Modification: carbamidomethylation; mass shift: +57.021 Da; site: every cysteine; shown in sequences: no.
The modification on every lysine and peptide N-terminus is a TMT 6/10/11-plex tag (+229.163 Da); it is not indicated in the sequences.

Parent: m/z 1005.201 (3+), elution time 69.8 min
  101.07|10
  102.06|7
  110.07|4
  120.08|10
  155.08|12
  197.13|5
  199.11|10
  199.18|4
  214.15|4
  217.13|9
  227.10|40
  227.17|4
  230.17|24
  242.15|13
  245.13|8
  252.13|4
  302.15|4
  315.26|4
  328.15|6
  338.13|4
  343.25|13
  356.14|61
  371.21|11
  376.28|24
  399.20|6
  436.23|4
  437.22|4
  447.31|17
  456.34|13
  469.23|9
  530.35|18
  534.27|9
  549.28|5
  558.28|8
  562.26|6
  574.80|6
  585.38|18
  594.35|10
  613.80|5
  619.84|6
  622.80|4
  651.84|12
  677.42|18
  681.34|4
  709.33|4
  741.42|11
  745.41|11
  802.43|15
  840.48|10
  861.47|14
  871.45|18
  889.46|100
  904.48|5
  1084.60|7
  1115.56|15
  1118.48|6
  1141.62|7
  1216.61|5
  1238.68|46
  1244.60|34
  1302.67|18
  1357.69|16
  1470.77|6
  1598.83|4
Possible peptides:
1. IIECGSPEELLQIPGPFYFM[Oxidation]AK (very high)
Molecular formula: C134[13C]8H219N27[15N]2O38S2
Calculated mass: 3012.5746 Da
Protein: ATP-binding cassette sub-family C member 2 (ABCC2, Q92887)
Residues: 1512-1533
Neutral mass: 3012.581 Da
Order not fixed by the main ion series: P7-E8, P14-G15, P16-F17
Matched peaks:
* 376.28 = y1
* 447.31 = y2
* 594.35 = y3
* 741.42 = y4
* 371.21 = y4^2
* 904.48 = y5
* 574.80 = y7^2
* 1302.67 = y9
* 651.84 = y9^2
* 343.25 = b1
* 456.34 = b2
* 585.38 = b3
* 745.41 = b4
* 802.43 = b5
* 889.46 = b6
* 1115.56 = b8
* 1244.60 = b9
* 1357.69 = b10
* 1470.77 = b11
* 1598.83 = b12
* 530.35 = y3-64
* 677.42 = y4-64
* 840.48 = y5-64
* 1084.60 = y7-64
* 1141.62 = y8-64
* 1238.68 = y9-64
* 619.84 = y9-64^2
* 871.45 = b6-18
* 315.26 = a1
* 861.47 = a6
* 1216.61 = a9
* 155.08 = int PG
* 199.11 = int PE-28
* 199.18 = int LL-28
* 214.15 = int LQ-28
* 217.13 = int PF-28
* 227.10 = int PE
* 227.17 = int LL
* 242.15 = int LQ
* 245.13 = int PF
* 252.13 = int PGP
* 302.15 = int GPF
* 338.13 = int PEE-18
* 356.14 = int PEE
* 399.20 = int PGPF
* 469.23 = int PEEL
* 562.26 = int PGPFY
* 709.33 = int PGPFYF
* 101.07 = imm(Q)
* 102.06 = imm(E)
* 120.08 = imm(F)
* 230.17 = whole tag

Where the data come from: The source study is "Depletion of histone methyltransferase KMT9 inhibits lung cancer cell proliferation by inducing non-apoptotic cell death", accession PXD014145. The origin of the sample is Homo sapiens. For digestion, trypsin was used. Instrument used: Q Exactive. Fragmentation used: HCD.